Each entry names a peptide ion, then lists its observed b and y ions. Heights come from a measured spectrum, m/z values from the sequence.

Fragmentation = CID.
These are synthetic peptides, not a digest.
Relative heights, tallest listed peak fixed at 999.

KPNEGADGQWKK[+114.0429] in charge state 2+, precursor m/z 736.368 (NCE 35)
226.155 100 b2
261.156 390 y1
299.153 10 b6 2+
340.198 20 b3
389.251 300 y2
469.241 110 b4
473.741 10 y7 2+
526.262 40 b5
566.773 30 y9 2+
575.330 270 y3
597.299 180 b6
606.294 80 b11 2+
623.794 70 y10 2+
672.321 659 y11 2+
703.389 40 y4
712.326 939 b7
760.410 999 y5
769.348 50 b8
875.437 100 y6
897.406 320 b9
946.474 60 y7
1003.496 190 y8
1083.485 410 b10
1132.538 110 y9
1211.580 480 b11
1246.581 230 y10
1343.634 70 y11

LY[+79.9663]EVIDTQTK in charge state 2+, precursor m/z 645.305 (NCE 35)
248.160 30 y2
357.121 350 b2
376.219 30 y3
477.267 370 y4
486.164 589 b3
585.232 699 b4
588.763 10 y9 2+
592.294 999 y5
698.316 340 b5
705.378 799 y6
804.446 380 y7
813.343 160 b6
914.391 40 b7
933.489 529 y8
1042.449 30 b8
1143.497 40 b9
1176.518 80 y9

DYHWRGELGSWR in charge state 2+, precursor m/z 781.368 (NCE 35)
416.156 30 b3
505.252 20 y4
573.794 30 y9 2+
601.273 20 b10 2+
602.236 10 b4
618.336 110 y5
642.323 40 y10 2+
694.313 20 b11 2+
723.855 999 y11 2+
758.337 40 b5
804.400 80 y7
944.401 80 b7
1057.485 10 b8
1387.618 30 b11

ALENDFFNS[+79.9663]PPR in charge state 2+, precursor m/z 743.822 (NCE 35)
272.172 60 y2
314.171 80 b3
369.224 999 y3
399.171 30 y6 2+
428.214 110 b4
472.705 140 y7 2+
530.218 80 y8 2+
536.223 579 y4
543.241 360 b5
587.240 120 y9 2+
650.266 999 y5
651.761 589 y10 2+
690.309 370 b6
708.303 170 y11 2+
797.334 899 y6
837.378 160 b7
944.403 619 y7
951.421 220 b8
1059.430 350 y8
1118.419 250 b9
1173.472 330 y9
1302.515 100 y10

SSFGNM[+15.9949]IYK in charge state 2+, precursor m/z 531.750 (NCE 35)
175.071 40 b2
310.176 100 y2
322.140 10 b3
379.161 20 b4
423.260 30 y3
444.718 999 y7 2+
488.234 70 y8 2+
493.204 10 b5
570.296 20 y4
684.339 60 y5
741.360 330 y6
753.324 40 b7
888.428 210 y7
916.387 50 b8

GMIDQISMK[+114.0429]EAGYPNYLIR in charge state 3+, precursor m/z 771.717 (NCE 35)
288.203 40 y2
302.153 50 b3
339.700 20 y5 2+
388.227 250 y6 2+
401.287 90 y3
417.180 70 b4
469.758 250 y7 2+
498.269 70 y8 2+
533.788 40 y9 2+
545.239 130 b5
559.770 50 b9 2+
564.350 110 y4
598.309 100 y10 2+
624.292 130 b10 2+
658.323 460 b6
659.810 220 b11 2+
678.393 150 y5
688.321 210 b12 2+
719.378 330 y11 2+
745.355 220 b7
775.446 240 y6
784.898 120 y12 2+
818.379 90 b14 2+
828.414 809 y13 2+
875.400 90 b15 2+
876.395 180 b8
884.956 220 y14 2+
938.509 240 y7
948.985 160 y15 2+
995.531 559 y8
1006.499 999 y16 2+
1013.474 100 b17 2+
1063.041 290 y17 2+
1066.568 140 y9
1070.016 40 b18 2+
1118.533 80 b9
1195.611 60 y10
1247.576 20 b10
1318.613 10 b11
1375.634 80 b12
1538.698 60 b13

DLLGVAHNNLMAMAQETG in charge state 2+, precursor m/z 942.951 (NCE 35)
306.130 20 y3
342.202 20 b3
399.224 60 b4
434.188 90 y4
498.292 30 b5
505.225 170 y5
569.329 20 b6
589.803 10 b11 2+
625.322 100 b12 2+
636.266 170 y6
690.842 90 b13 2+
706.388 30 b7
707.303 240 y7
726.360 140 b14 2+
772.353 30 y15 2+
790.390 150 b15 2+
820.431 80 b8
828.895 50 y16 2+
838.343 210 y8
854.911 999 b16 2+
885.437 10 y17 2+
905.435 919 b17 2+
934.474 40 b9
1047.558 420 b10
1065.470 20 y10
1178.599 679 b11
1179.513 260 y11
1249.636 669 b12
1316.572 30 y12
1380.676 819 b13
1387.609 50 y13
1451.713 490 b14
1543.699 10 y15
1579.772 150 b15

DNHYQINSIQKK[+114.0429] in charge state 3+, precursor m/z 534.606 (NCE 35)
230.077 10 b2
259.158 20 y3 2+
261.156 70 y1
315.700 100 y4 2+
329.633 40 b5 2+
359.216 70 y5 2+
367.136 20 b3
386.175 100 b6 2+
389.251 130 y2
416.238 150 y6 2+
443.196 160 b7 2+
472.780 90 y7 2+
486.712 310 b8 2+
517.309 999 y3
543.254 60 b9 2+
607.283 30 b10 2+
618.341 30 y9 2+
630.393 270 y4
658.258 250 b5
671.331 40 b11 2+
686.870 40 y10 2+
717.425 340 y5
743.892 170 y11 2+
771.342 210 b6
831.468 130 y6
885.385 90 b7
972.417 100 b8
1085.501 10 b9
1213.560 10 b10